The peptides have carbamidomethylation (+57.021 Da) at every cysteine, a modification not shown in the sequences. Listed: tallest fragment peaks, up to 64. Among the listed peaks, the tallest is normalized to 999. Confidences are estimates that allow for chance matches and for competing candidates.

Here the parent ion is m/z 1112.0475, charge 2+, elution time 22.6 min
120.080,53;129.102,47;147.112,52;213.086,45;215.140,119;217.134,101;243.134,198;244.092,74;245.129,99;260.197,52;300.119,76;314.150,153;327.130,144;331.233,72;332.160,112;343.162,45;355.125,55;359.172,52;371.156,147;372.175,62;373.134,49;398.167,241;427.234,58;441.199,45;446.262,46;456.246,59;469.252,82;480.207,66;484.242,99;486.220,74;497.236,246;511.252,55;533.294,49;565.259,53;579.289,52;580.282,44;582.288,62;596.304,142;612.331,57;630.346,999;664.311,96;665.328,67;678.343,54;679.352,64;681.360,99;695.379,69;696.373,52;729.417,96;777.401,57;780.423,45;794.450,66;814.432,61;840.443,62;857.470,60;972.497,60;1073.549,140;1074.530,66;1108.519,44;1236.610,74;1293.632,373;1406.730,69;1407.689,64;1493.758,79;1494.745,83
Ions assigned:
- 630.346: y6
- 1293.632: y12
- 243.134: b2
- 314.150: int PFS-H2O
- 371.156: int PSDA
- 1073.549: y10
- 215.140: a2
- 332.160: int PFS
- 217.134: int PF-CO
- 245.129: int PF
- 484.242: int PSDAL
- 729.417: y7
- 1493.758: y14
- 300.119: int PSD
- 244.092: int EN
- 486.220: b4
- 1236.610: y11
- 331.233: y3
- 665.328: int PFSIGY
- 840.443: y8-NH3
- 372.175: b3
- 857.470: y8
- 972.497: y9
- 612.331: y6-H2O
- 355.125: int EEN-H2O
- 120.080: immonium F
- 565.259: b5-H2O
- 147.112: y1
- 260.197: y2
- 359.172: int NPF
- 533.294: y5
- 373.134: int EEN
- 129.102: y1-H2O
- 446.262: y4
- 343.162: int DQV
Proposed peptides:
  LEENPFSIGYTDQVPSDALK: 0.99
Chemical formula: C99H151N23O35; Calculated mass: 2222.0743 Da; Explained intensity: 63%; Backbone bonds with an ion: 16 of 19; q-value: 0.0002; Protein match: Phosphate ABC transporter substrate-binding protein (VC_2455, Q9KPB8); Species: Vibrio cholerae; Neutral mass: 2222.080 Da; Stretches of unproven order: L1-E2, P5-F6, S7-I8

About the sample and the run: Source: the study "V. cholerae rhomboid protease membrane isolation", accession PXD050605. The sample material stems from Vibrio cholerae O1 biovar El Tor str. N16961. Sample conditions: strain: N16961; material: membrane fraction; fraction: gel band 10. Proteins were cut into peptides with trypsin. These spectra were measured on Orbitrap Fusion Lumos.